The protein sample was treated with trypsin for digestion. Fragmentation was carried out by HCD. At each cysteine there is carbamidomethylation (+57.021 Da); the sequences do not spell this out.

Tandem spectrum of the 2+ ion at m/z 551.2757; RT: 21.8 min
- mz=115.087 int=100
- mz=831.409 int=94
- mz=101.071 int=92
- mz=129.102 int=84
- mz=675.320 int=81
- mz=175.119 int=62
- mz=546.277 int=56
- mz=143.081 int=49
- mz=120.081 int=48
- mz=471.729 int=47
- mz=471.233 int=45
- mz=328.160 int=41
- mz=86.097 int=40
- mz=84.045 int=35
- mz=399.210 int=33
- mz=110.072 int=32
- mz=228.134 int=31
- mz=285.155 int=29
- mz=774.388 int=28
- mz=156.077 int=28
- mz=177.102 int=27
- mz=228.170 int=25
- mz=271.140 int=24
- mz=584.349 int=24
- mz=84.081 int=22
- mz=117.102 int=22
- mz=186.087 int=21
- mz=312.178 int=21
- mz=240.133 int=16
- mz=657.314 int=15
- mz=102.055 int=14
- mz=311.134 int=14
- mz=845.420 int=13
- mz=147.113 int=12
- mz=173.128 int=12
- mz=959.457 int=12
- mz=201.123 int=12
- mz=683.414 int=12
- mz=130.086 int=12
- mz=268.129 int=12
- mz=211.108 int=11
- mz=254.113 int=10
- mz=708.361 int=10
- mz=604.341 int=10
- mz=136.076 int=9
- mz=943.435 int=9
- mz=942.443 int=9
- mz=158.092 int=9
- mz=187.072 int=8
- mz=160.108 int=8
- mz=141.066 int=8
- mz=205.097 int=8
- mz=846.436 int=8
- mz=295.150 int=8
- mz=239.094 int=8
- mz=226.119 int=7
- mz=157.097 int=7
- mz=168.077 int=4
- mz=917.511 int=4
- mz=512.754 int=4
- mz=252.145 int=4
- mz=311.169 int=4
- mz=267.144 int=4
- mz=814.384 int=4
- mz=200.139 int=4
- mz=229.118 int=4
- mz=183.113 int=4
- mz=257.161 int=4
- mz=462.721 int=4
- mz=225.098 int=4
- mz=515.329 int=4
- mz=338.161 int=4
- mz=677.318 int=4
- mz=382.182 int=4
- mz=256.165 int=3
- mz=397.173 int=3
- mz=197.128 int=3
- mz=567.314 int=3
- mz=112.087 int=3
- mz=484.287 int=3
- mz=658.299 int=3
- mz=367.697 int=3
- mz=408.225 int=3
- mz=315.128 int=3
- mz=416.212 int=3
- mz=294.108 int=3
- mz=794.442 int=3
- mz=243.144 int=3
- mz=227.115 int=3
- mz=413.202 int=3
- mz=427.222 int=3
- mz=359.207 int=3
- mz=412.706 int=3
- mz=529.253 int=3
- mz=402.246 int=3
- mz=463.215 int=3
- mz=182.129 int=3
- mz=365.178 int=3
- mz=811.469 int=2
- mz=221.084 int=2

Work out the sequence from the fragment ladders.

The neutral mass of the precursor (m/z 551.2757, 2+) is 1100.537 Da.

The y ladder begins at 19.018 (water plus a proton) and is read from the C-terminus:
y1 175.119: +156.101 = R
y2 312.178: +137.059 = H
y3 399.210: +87.032 = S
y4 546.277: +147.067 = F
y5 675.320: +129.043 = E
y6 774.388: +99.068 = V
y7 831.409: +57.021 = G
Beyond the last y ion, up to the whole peptide (MH+): 270.14 = a gap (could be N + R, in either order)

b series (read from the N-terminus; start 1.007, a proton):
b 143.081: +142.074 = possibly A + A
b 271.140: +128.059 = Q
b 328.160: +57.020 = G

These steps get as far as [142.074]QGVEFSHR, leaving the gaps open.

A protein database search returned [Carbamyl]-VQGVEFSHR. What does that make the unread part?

142.074 = [Carbamyl]-V (calculated 142.074)
Its calculated mass is 1100.536 Da, and the precursor gives 1100.537.

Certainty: 0.99
Assignments: 84.05 -> immonium E-H2O, 101.07 -> immonium Q, 102.06 -> immonium E, 110.07 -> immonium H, 112.09 -> immonium R-NH3, 115.09 -> a1, 120.08 -> immonium F, 129.10 -> int(GV-CO), 143.08 -> b1, 157.10 -> int(GV), 158.09 -> y1-NH3, 175.12 -> y1, 186.09 -> int(QG), 201.12 -> int(VE-CO), 211.11 -> int(VE-H2O), 225.10 -> int(SH), 229.12 -> int(VE), 243.14 -> a2, 254.11 -> b2-NH3, 271.14 -> b2, 285.16 -> int(QGV), 295.15 -> y2-NH3, 311.13 -> b3-NH3, 312.18 -> y2, 328.16 -> b3, 338.16 -> y5++, 382.18 -> y3-NH3, 399.21 -> y3, 416.21 -> y7++, 463.22 -> int(VEFS), 471.23 -> y8-H2O++, 471.73 -> y8-NH3++, 529.25 -> y4-NH3, 546.28 -> y4, 657.31 -> y5-H2O, 658.30 -> y5-NH3, 675.32 -> y5, 774.39 -> y6, 814.38 -> y7-NH3, 831.41 -> y7, 942.44 -> y8-NH3